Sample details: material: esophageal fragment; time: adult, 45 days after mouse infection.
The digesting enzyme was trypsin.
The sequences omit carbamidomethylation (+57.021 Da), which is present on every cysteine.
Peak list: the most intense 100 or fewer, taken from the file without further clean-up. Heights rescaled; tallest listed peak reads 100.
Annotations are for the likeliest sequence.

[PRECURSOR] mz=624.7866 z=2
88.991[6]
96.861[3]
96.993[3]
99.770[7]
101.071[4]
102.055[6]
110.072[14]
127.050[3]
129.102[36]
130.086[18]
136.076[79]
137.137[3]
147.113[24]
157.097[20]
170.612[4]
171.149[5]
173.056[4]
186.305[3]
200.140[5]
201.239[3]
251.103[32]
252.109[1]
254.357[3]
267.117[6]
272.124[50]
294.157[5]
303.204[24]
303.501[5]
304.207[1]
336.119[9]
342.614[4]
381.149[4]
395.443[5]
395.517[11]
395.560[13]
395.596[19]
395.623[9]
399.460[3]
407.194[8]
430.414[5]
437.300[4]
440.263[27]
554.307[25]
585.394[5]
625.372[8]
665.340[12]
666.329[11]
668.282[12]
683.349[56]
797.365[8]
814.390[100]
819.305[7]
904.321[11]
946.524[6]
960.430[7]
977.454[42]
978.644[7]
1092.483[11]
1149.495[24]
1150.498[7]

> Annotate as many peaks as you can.
147.113 [y1], 303.204 [y3], 440.263 [y4], 554.307 [y5], 683.349 [y6], 814.390 [y7], 977.454 [y8], 1092.483 [y9], 1149.495 [y10], 157.097 [b2], 272.124 [b3], 130.086 [y1-NH3], 665.340 [y6-H2O], 666.329 [y6-NH3], 797.365 [y7-NH3], 960.430 [y8-NH3], 129.102 [a2], 173.056 [internal GD], 252.109 [internal NH], 294.157 [internal HGV], 336.119 [internal GDY], 102.055 [immonium E], 110.072 [immonium H], 136.076 [immonium Y], 304.207 [y3 isotope], 1150.498 [y10 isotope]

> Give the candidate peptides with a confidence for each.
VGDYMENHGVK (0.99)

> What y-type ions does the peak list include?
y1, y3, y4, y5, y6, y7, y8, y9 and y10.

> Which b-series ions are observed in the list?
b2 and b3.

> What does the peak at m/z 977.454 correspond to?
At m/z 977.454: y8, corresponding to the last 8 residues (YMENHGVK), charge 1+.

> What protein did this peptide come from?
thioredoxin-disulfide reductase (NADPH) (A0A3Q0KFL1), residues 366 to 376 (not unique: other genes encoding it, 3).